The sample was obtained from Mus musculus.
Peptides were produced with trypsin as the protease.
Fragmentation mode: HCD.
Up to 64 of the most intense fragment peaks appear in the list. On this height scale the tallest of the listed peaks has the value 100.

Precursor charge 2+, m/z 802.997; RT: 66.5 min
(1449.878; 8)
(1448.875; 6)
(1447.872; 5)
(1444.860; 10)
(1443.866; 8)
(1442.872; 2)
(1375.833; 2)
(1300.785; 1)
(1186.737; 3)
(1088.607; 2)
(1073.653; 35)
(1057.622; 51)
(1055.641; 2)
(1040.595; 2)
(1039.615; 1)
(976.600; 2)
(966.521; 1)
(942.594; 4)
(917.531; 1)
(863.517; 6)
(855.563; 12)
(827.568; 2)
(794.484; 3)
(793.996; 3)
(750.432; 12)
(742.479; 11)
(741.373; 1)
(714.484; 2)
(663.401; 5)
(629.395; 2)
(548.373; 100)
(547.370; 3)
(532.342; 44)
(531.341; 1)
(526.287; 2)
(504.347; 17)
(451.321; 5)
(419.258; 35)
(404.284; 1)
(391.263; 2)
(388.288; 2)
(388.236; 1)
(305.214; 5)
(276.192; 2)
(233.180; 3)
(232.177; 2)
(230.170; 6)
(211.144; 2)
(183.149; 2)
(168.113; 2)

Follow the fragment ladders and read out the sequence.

The precursor's neutral mass is 1603.979 Da, given m/z 802.997 and charge 2+.

The y ladder begins at 19.018 (water plus a proton) and is read from the C-terminus:
y1 451.321: +432.303 = K(+304.21)
y2 548.373: +97.052 = P
y3 663.401: +115.028 = D
y4 750.432: +87.031 = S
y5 863.517: +113.085 = L/I
y6 976.600: +113.083 = L/I
y7 1073.653: +97.053 = P
y8 1186.737: +113.084 = L/I
From the last y ion up to MH+: 418.25 = N with the terminal +304.21

b series | from N-terminus | start H+ (1.007):
b1 419.258: +418.251 = N with the terminal +304.21
b2 532.342: +113.084 = L/I
b3 629.395: +97.053 = P
b4 742.479: +113.084 = L/I
b5 855.563: +113.084 = L/I
b6 942.594: +87.031 = S
b7 1057.622: +115.028 = D
End of the b ladder to MH+ - H2O: 529.35 = a gap (could be K(+304.21) + P, in either order)

The matched peptide is [+304.2071]-NIPLISDPK[+304.2071], calculated mass 1603.979 Da. The steps do not tell L from I, so the letters chosen there are not shown by the ladders.

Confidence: near certain, 99%
Assignments: 183.15 -> int. IP-CO; 211.14 -> int. IP; 305.21 -> whole tag; 391.26 -> a1+; 419.26 -> b1+; 451.32 -> y1+; 504.35 -> a2+; 526.29 -> int. PLISD; 531.34 -> y2-NH3+; 532.34 -> b2+; 548.37 -> y2+; 629.40 -> b3+; 663.40 -> y3+; 714.48 -> a4+; 742.48 -> b4+; 750.43 -> y4+; 794.00 -> parent-H2O++; 794.48 -> parent-NH3++; 827.57 -> a5+; 855.56 -> b5+; 863.52 -> y5+; 942.59 -> b6+; 976.60 -> y6+; 1039.62 -> b7-H2O+; 1040.60 -> b7-NH3+; 1055.64 -> y7-H2O+; 1057.62 -> b7+; 1073.65 -> y7+; 1186.74 -> y8+